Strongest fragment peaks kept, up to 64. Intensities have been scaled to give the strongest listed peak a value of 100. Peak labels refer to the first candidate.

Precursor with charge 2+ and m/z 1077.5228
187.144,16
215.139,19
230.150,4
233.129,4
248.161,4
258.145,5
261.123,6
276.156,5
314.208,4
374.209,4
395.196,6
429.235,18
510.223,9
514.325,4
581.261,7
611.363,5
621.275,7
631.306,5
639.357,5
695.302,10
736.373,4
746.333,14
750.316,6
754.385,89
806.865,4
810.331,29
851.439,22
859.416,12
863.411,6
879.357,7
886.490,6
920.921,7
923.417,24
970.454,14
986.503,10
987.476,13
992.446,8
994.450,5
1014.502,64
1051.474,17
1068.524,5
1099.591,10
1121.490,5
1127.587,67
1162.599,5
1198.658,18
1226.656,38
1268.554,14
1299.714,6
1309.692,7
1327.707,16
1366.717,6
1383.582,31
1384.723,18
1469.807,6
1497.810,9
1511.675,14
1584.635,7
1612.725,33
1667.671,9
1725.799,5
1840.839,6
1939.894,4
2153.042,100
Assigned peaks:
276.156  y2+
621.275  y5+
750.316  y6+
879.357  y7+
992.446  y8+
1121.490  y9+
1268.554  y10+
1383.582  y11+
1511.675  y12+
1612.725  y13+
806.865  y13++
1725.799  y14+
863.411  y14++
1840.839  y15+
920.921  y15++
1939.894  y16+
970.454  y16++
215.139  b2+
314.208  b3+
429.235  b4+
886.490  b8+
1162.599  b10+
258.145  y2-H2O+
187.144  a2+
1068.524  precursor-H2O++
Top hit: TLVDITKDFELEETDEEK, probability 99%
PTMs: none
Theoretical neutral mass: 2153.0263 Da
Mass error: +2.2 ppm
Explained intensity: 27%
Neutral mass: 2153.031 Da
Order taken from the database: T1-L2, T14-E16, E17-K18

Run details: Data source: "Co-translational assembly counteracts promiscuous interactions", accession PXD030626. The sample is from Saccharomyces cerevisiae. Experimental condition: material: affinity pull-down eluate. Protease: trypsin. MS/MS acquired on Orbitrap Fusion Lumos. Fragment m/z values are singly charged equivalents where a charge could be assigned, and as recorded otherwise.